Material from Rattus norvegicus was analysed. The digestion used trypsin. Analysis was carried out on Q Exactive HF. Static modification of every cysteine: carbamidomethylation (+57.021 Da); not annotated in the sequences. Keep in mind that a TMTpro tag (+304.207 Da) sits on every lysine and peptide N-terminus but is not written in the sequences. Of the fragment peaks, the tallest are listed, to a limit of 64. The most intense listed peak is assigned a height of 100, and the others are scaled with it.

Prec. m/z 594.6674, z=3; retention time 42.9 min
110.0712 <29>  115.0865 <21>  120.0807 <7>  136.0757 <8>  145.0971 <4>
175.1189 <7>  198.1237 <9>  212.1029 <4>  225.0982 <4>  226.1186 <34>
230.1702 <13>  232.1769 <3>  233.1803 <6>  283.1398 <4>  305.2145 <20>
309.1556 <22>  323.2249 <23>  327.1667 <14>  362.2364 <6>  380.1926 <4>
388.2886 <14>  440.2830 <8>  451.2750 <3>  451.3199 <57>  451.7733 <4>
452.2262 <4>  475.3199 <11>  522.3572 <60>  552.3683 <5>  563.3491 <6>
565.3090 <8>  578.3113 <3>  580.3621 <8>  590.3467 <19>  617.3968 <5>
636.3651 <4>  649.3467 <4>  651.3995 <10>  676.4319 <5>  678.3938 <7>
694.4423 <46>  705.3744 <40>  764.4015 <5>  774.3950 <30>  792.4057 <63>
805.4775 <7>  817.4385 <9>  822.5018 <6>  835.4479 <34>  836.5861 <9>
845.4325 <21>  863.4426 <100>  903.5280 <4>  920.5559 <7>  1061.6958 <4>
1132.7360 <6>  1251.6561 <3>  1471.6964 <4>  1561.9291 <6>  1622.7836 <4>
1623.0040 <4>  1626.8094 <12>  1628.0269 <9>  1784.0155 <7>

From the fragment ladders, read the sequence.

The uncharged mass of the precursor at m/z 594.6674 (3+) is 1780.980 Da.

y ladder as read from the C-terminus, with water plus a proton (19.018) as the base:
y1 451.3199: +432.3021 = K(+304.21)
y2 522.3572: +71.0373 = A
y4 694.4423: +172.0851 = perhaps A + T (order unknown)
y5 822.5018: +128.0595 = Q
The whole peptide (MH+) lies 959.49 above the last y ion, matching unidentified residues

b series, read from the N-terminus, starting from a proton (1.007):
b1 362.2364: +361.2291 = G with the terminal +304.21
b2 475.3199: +113.0835 = L/I
b3 590.3467: +115.0268 = possibly D
b4 705.3744: +115.0277 = D
b5 792.4057: +87.0313 = S
b6 863.4426: +71.0369 = A

Across the two ladders, b 863.4426 to the complement of y 822.5018: 97.05 = P

From these steps alone: GL[115.0268]DSAPQ[172.0851]AK. L stands for leucine or isoleucine, which have the same mass.

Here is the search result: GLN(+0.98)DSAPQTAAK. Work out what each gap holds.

N(+0.98) weighs 115.027, for the gap of 115.0268.
TA weighs 172.085, for the gap of 172.0851.
Whole peptide: calculated 1780.982 Da, measured 1780.980.

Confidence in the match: firm
Labelled peaks:
- 198.1237: internal PQ-CO
- 226.1186: internal PQ
- 305.2145: tag ion
- 309.1556: internal PQT-H2O
- 327.1667: internal PQT
- 362.2364: b1
- 451.2750: y6-H2O(2+)
- 451.3199: y1
- 475.3199: b2
- 522.3572: y2
- 590.3467: b3
- 676.4319: y4-H2O
- 694.4423: y4
- 705.3744: b4
- 774.3950: b5-H2O
- 792.4057: b5
- 805.4775: y5-NH3
- 822.5018: y5
- 835.4479: a6
- 845.4325: b6-H2O
- 863.4426: b6